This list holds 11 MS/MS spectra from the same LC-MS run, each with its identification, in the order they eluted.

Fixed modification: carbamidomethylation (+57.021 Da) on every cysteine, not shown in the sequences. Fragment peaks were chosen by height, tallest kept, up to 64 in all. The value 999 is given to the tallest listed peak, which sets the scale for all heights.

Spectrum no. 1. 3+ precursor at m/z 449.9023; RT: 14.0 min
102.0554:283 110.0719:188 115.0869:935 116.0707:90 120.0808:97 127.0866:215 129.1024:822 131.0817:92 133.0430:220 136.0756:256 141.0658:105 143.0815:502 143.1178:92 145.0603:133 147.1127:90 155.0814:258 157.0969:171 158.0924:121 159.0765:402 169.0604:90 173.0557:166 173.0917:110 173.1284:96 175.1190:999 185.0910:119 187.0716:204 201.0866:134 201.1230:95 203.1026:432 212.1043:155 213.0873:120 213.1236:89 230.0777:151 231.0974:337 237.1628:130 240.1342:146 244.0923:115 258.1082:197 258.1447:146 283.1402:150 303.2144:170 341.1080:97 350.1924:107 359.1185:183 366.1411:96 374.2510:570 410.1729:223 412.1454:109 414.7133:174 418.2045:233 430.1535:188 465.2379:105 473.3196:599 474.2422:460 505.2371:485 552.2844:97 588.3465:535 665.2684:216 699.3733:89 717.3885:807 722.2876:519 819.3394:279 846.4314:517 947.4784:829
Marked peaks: imm(E) 102.06, a2 115.09, int. GV-CO 129.10, int. TG-CO 131.08, int. TG-H2O 141.07, b2 143.08, int. AT-H2O 155.08, int. GV 157.10, y1-NH3 158.09, int. TG 159.08, int. AT 173.09, int. VT-CO 173.13, y1 175.12, int. VT 201.12, int. TE-CO 203.10, int. TE-H2O 213.09, int. TE 231.10, y4²⁺ 237.16, int. TGV-H2O 240.13, int. TGV 258.14, b4-H2O 283.14, y2 303.21, y6-H2O²⁺ 350.19, y3 374.25, y7-H2O²⁺ 414.71, y8-H2O²⁺ 465.24, y4 473.32, y8²⁺ 474.24, y10²⁺ 552.28, y5 588.35, y6-H2O 699.37, y6 717.39, y7 846.43, y8 947.48
Interpretation: AATGVTEEDVAKR via the M+1 peak
ID confidence: 99%
Chemical formula: C55H95N17O22; Cleavages seen: 10 of 12; Protein match: Glycine cleavage system P protein (GDCP, B7G5Z8); Location: 860-872; Taxon: Phaeodactylum tricornutum; Residues the ladder does not order: G4-V5

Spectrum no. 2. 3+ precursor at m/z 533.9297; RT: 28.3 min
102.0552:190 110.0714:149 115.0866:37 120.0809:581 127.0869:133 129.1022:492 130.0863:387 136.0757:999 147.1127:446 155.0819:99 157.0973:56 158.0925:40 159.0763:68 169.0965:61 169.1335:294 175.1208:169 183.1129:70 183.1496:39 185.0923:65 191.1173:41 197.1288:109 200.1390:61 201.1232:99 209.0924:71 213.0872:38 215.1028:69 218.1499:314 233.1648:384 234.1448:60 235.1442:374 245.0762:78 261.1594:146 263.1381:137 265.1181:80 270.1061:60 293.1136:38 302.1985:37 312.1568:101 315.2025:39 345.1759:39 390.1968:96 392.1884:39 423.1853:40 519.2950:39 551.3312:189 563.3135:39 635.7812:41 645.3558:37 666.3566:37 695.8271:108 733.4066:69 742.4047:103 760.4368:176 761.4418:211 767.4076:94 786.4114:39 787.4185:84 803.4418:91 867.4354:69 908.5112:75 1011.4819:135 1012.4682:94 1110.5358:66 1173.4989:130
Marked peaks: imm(E) 102.06, imm(H) 110.07, y1-H2O 129.10, y1-NH3 130.09, imm(Y) 136.08, y1 147.11, a2 235.14, b2 263.14, int. DGP 270.11, int. PVD 312.16, b3 392.19, y5 551.33, y6 666.36, y7 767.41, y9 1011.48, y10 1110.54
Interpretation: VYEPVDETDGPHIK via the M+1 peak
ID confidence: 99%
Chemical formula: C71H107N17O25; Cleavages seen: 8 of 13; Protein match: Bifunctional 6-phosphofructo-2-kinase (PF2K1, B7FPH5); Location: 220-233; Taxon: Phaeodactylum tricornutum; Residues the ladder does not order: V1-Y2, D6-E7, G10-I13

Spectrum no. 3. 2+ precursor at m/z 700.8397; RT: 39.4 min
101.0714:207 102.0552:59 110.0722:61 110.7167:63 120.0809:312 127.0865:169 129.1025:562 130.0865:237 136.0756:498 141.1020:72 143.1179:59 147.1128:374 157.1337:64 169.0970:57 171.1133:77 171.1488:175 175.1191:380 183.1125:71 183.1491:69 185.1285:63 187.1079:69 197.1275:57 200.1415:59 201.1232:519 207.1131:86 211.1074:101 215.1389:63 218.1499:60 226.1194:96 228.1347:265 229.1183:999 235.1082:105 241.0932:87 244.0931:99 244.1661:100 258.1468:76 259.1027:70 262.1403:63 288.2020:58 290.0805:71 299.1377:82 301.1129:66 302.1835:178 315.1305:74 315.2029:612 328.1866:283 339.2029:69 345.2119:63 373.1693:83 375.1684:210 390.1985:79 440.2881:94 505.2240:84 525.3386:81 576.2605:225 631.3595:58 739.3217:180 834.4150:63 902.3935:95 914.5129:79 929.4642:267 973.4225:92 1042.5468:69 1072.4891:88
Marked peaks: imm(Q) 101.07, imm(E) 102.06, y1-H2O 129.10, y1-NH3 130.09, imm(Y) 136.08, y1 147.11, a2 201.12, b2-H2O 211.11, b2 229.12, y2 262.14, int. ADQ 315.13, b3 328.19, y3-NH3 373.17, y3 390.20, y4 505.22, y5 576.26, y6 739.32, y7 902.39, y8 973.42, y9 1072.49
Interpretation: VEVVAYYADQDK via the M+1 peak
ID confidence: 99%
Chemical formula: C63H94N14O22; Cleavages seen: 10 of 11; Protein match: Uncharacterized protein (PTTT1_LOCUS33572, A0A8J9SAB1); Location: 150-161; Taxon: Phaeodactylum tricornutum; Residues the ladder does not order: V1-E2

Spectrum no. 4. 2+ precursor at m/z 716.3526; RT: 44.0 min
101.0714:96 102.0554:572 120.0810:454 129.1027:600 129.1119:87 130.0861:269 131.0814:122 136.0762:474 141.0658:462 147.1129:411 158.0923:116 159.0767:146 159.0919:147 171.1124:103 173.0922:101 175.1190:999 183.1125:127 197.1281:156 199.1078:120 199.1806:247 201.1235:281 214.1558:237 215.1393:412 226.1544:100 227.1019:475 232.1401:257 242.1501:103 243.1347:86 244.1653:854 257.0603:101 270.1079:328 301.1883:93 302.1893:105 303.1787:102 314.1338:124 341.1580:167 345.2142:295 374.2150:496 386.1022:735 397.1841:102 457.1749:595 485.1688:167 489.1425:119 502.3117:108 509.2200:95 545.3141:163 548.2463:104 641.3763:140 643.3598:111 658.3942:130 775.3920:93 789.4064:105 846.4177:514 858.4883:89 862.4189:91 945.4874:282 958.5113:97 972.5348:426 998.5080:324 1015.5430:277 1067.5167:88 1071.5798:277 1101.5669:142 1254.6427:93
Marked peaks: imm(E) 102.06, imm(R) 129.11, a2 131.08, b2-H2O 141.07, y1-NH3 158.09, b2 159.08, imm(W) 159.09, y1 175.12, y2 232.14, b3-H2O 270.11, y3 303.18, y4 374.22, y5 545.31, y6-NH3 641.38, y6 658.39, y9 958.51, y10-NH3 998.51, y10 1015.54
Interpretation: GTEEGGGWLK[Carbamyl]AAGR
ID confidence: 90%
Chemical formula: C60H94N20O21; Cleavages seen: 9 of 13; Protein match: Uncharacterized protein (PTTT1_LOCUS38494, A0A8J9X6N9); Location: 79-92; Taxon: Phaeodactylum tricornutum; Residues the ladder does not order: G1-T2, G6-W8

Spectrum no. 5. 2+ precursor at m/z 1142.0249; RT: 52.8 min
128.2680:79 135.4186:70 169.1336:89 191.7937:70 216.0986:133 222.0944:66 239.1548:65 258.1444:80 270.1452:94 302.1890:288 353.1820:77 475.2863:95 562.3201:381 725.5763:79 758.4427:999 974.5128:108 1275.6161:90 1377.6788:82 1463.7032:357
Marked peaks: b2 216.10, y2-NH3 258.14, y4 475.29, y5 562.32, y7 758.44, y9 974.51, y11 1275.62, y13 1463.70
Interpretation: SQDGSTGSVSTDWSEPVSSIQK via the M+1 peak
ID confidence: 90%
Chemical formula: C94H148N26O40; Cleavages seen: 7 of 21; Protein match: Uncharacterized protein (PHATRDRAFT_48457, B7G772); Location: 130-151; Taxon: Phaeodactylum tricornutum; Residues the ladder does not order: S1-Q2, D3-V9, S10-T11, D12-W13, S14-E15, P16-V17, S19-K22

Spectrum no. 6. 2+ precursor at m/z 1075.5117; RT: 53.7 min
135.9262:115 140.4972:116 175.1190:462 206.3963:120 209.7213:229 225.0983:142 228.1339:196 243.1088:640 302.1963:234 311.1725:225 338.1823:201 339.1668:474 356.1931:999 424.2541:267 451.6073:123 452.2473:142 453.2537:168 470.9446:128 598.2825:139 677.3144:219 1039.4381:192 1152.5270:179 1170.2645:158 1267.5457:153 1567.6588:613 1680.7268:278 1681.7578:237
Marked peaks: y1 175.12, b2-H2O 225.10, int. NL 228.13, b2 243.11, b3-H2O 338.18, b3-NH3 339.17, b3 356.19, b4-NH3 452.25, y6 677.31, y9 1039.44, y10 1152.53, y11 1267.55, y14 1567.66, y15 1680.73
Interpretation: QNLILGNEDICTTTGSQER via the M+1 peak
ID confidence: 99%
Chemical formula: C86H145N27O35S; Cleavages seen: 9 of 18; Protein match: Fungal lipase-type domain-containing protein (PHATRDRAFT_47650, B7G4E7); Location: 1091-1109; Taxon: Phaeodactylum tricornutum; Residues the ladder does not order: Q1-N2, G6-E8, C11-T13, T14-E18

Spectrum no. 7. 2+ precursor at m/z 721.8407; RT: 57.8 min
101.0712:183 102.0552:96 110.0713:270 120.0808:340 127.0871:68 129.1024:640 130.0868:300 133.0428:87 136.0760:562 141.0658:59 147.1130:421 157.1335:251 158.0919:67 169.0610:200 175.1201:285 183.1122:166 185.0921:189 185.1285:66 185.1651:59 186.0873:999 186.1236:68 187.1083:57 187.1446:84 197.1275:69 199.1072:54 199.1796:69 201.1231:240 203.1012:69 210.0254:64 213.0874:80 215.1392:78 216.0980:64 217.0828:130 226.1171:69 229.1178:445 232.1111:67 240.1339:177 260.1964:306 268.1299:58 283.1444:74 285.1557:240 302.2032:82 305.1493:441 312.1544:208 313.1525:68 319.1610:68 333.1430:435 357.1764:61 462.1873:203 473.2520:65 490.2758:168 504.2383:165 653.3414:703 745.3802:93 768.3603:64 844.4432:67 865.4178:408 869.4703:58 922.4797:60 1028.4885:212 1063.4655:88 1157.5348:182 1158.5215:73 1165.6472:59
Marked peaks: imm(E) 102.06, imm(F) 120.08, imm(Y) 136.08, a2 158.09, b2-NH3 169.06, y1 175.12, b2 186.09, b3-NH3 268.13, b3 285.16, y4-NH3 473.25, y4 490.28, y5 653.34, y6 768.36, y7 865.42, y8 1028.49, y9 1157.53
Interpretation: ANVEYPDYPFAR via the M+1 peak
ID confidence: 99%
Chemical formula: C67H92N16O20; Cleavages seen: 8 of 11; Protein match: dAMP1 SANT/Myb-like domain-containing protein (PHATRDRAFT_45548, B7FY22); Location: 121-132; Taxon: Phaeodactylum tricornutum; Residues the ladder does not order: A1-N2, P9-A11

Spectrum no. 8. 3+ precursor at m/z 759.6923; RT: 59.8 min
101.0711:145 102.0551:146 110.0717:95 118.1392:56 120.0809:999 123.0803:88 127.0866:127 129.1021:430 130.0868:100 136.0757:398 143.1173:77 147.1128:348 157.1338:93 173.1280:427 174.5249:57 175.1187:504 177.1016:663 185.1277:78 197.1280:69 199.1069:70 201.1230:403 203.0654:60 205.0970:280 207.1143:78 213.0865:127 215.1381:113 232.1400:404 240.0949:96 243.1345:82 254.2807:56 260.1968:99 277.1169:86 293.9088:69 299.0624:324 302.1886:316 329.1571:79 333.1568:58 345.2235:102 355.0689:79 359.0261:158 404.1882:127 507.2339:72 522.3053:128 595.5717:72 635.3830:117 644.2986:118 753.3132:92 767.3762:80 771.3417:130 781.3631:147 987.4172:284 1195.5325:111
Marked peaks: imm(Q) 101.07, imm(E) 102.06, imm(H) 110.07, imm(F) 120.08, y1-H2O 129.10, y1-NH3 130.09, y1 147.11, a2 177.10, b2 205.10, int. FQG 333.16, y6 644.30, y7 781.36, y11 1195.53
Interpretation: GFETVTVAFQGEVEHHDSTGK via the M+2 peak
ID confidence: 90%
Chemical formula: C99H147N27O35; Cleavages seen: 5 of 20; Protein match: Pirin N-terminal domain-containing protein (PTTT1_LOCUS3529, A0A8J9SV92); Location: 73-93; Taxon: Phaeodactylum tricornutum; Residues the ladder does not order: G1-F2, E3-Q10, G11-E14, H16-G20

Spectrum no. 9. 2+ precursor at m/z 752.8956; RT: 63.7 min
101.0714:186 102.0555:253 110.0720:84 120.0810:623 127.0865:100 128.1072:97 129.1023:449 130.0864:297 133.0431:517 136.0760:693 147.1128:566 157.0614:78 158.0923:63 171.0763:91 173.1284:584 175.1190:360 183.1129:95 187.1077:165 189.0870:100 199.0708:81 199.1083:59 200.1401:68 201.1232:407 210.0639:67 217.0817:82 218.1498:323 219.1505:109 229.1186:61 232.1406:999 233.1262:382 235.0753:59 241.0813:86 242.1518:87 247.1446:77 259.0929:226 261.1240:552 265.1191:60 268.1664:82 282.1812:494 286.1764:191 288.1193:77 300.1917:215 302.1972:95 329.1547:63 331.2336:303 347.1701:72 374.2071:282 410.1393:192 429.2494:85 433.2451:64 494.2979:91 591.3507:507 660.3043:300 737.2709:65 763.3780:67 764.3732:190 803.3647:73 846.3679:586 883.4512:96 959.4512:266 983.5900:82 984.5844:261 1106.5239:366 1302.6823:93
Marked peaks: imm(Q) 101.07, imm(E) 102.06, imm(F) 120.08, y1-NH3 158.09, a2 173.13, y1 175.12, b2-H2O 183.11, b2 201.12, y2 232.14, int. SVV-H2O 268.17, b3-H2O 282.18, int. SVV 286.18, b3 300.19, y3-H2O 329.15, y3 347.17, int. SVVF 433.25, y7 660.30, y9 846.37, y10 959.45, y11 1106.52
Interpretation: ISVVFIGEGGAQN[Deamidated]GR
ID confidence: 98%
Chemical formula: C65H105N19O22; Cleavages seen: 9 of 14; Protein match: Transketolase-like pyrimidine-binding domain-containing protein (PTTT1_LOCUS10508, A0A8J9SH34); Location: 191-205; Taxon: Phaeodactylum tricornutum; Residues the ladder does not order: I1-S2, G7-E8, G9-Q12

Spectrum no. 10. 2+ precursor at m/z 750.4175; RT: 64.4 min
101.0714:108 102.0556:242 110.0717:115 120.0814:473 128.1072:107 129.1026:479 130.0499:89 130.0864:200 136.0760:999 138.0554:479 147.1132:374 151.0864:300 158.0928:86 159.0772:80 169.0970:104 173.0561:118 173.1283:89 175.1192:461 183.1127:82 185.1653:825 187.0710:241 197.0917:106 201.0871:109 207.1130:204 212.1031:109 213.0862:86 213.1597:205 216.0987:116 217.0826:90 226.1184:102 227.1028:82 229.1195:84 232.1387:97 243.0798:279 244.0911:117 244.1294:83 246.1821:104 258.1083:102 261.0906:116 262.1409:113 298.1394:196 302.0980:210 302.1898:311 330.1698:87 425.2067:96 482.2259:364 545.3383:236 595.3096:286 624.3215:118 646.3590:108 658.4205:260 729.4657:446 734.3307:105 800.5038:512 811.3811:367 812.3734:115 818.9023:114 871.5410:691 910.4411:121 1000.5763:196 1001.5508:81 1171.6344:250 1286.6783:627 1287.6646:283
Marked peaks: imm(E) 102.06, y1-NH3 158.09, y1 175.12, a2 185.17, b2 213.16, b5-NH3 482.23, y5 545.34, y6 658.42, y7 729.47, y8 800.50, y9 871.54, y10 1000.58, y12 1171.63, y13 1286.68
Interpretation: IVDGNEAAALGLVTR via the M+1 peak
ID confidence: 99%
Chemical formula: C64H111N19O22; Cleavages seen: 9 of 14; Protein match: Enoyl-CoA hydratase/isomerase domain-containing protein (PTTT1_LOCUS49086, A0A8J9TY42); Location: 255-269; Taxon: Phaeodactylum tricornutum; Residues the ladder does not order: I1-V2, G4-N5, G11-T14

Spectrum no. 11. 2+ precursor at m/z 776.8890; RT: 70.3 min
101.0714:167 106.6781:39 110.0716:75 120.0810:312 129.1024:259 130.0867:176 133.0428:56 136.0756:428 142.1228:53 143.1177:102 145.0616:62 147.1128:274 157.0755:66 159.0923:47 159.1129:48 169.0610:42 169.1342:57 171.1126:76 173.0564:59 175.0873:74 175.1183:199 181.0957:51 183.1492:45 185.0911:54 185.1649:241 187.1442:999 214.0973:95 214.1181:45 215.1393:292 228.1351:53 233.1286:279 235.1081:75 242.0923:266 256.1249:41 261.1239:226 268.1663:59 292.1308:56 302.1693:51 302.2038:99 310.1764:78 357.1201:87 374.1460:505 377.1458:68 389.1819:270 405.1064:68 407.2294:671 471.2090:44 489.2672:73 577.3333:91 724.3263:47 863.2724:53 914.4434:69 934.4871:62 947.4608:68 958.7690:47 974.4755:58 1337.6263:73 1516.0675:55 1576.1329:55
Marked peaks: y1-H2O 129.10, y1-NH3 130.09, imm(C(cam)) 133.04, imm(Y) 136.08, y1 147.11, a2 187.14, b2 215.14, int. GIP 268.17, y2 310.18, int. CED 405.11, y3 407.23, y5 577.33, y8 934.49
Interpretation: TLGSVCEDLGIPYK via the M+1 peak
ID confidence: 90%
Chemical formula: C68H110N16O23S; Cleavages seen: 6 of 13; Protein match: Uncharacterized protein (PTTT1_LOCUS46967, A0A8J9TE86); Location: 107-120; Taxon: Phaeodactylum tricornutum; Residues the ladder does not order: T1-L2, G3-C6, E7-L9, G10-I11

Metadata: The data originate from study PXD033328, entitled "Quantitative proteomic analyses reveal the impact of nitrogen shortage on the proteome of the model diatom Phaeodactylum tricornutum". The sample analysed here came from Phaeodactylum tricornutum. Recorded for this sample: strain: Pt1 CCMP2561; material: cells; time: 7 days. Digestion enzyme: trypsin. The instrument in this experiment was Q Exactive HF; ions were fragmented by HCD.